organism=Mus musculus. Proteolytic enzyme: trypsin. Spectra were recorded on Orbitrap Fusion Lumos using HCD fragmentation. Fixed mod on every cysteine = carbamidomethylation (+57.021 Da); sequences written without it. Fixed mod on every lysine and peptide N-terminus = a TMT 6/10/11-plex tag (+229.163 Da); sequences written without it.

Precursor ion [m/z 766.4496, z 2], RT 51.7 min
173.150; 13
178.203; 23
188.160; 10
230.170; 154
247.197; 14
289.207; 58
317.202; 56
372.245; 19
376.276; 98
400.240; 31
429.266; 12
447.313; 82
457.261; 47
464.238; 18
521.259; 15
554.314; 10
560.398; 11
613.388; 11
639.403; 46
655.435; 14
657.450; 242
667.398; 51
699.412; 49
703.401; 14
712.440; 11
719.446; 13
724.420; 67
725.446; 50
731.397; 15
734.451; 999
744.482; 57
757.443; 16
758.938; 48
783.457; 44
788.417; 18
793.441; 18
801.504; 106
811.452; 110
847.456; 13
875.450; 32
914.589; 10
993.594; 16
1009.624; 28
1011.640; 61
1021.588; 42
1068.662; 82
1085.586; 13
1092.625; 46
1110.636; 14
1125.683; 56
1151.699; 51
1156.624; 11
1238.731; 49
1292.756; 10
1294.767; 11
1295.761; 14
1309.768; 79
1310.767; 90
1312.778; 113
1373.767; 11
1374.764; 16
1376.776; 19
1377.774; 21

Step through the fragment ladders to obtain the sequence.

Taking the precursor at m/z 766.4496 with its charge of 2+, we get a neutral mass of 1530.885 Da.

y ladder from the C-terminus, baseline water + proton = 19.018:
y1 376.276: +357.258 = K(+229.16)
y2 447.313: +71.037 = A
y3 560.398: +113.085 = L/I
y4 657.450: +97.052 = P
y5 744.482: +87.032 = S
y6 801.504: +57.022 = G
y7 914.589: +113.085 = L/I
y8 1011.640: +97.051 = P
y9 1068.662: +57.022 = G
Step from the final y ion to the whole peptide (MH+): 463.23 = a gap (could be M(+15.99) + S, after taking off the terminal +229.16, in either order)

The b series goes from the N-terminus, and its starting value is a proton (1.007):
b1 317.202: +316.195 = S with the terminal +229.16
b2 464.238: +147.036 = M(+15.99)
b3 521.259: +57.021 = G
b5 731.397: +210.138 = a gap (could be L/I + P, in either order)
b6 788.417: +57.020 = G
b7 875.450: +87.033 = S
b9 1085.586: +210.136 = a gap (could be L/I + P, in either order)
b10 1156.624: +71.038 = A
The last b ion falls 357.26 short of MH+ minus water, which corresponds to K(+229.16)

Spectrum assigned to SM[Oxidation]GPLGSPLAK (calc. 1530.885 Da). These steps cannot tell L from I.

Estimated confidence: 99%
Interpreted peaks: 376.276: y1; 447.313: y2; 560.398: y3; 657.450: y4; 744.482: y5; 801.504: y6; 914.589: y7; 1011.640: y8; 1068.662: y9; 317.202: b1; 464.238: b2; 521.259: b3; 731.397: b5; 788.417: b6; 875.450: b7; 1085.586: b9; 1156.624: b10; 1151.699: y10-CH4SO; 400.240: b2-CH4SO; 457.261: b3-CH4SO; 554.314: b4-CH4SO; 667.398: b5-CH4SO; 724.420: b6-CH4SO; 811.452: b7-CH4SO; 1021.588: b9-CH4SO; 1092.625: b10-CH4SO; 289.207: a1; 703.401: a5; 847.456: a7; 734.451: prec-CH4SO²⁺; 757.443: prec-H2O²⁺; 230.170: cleaved tag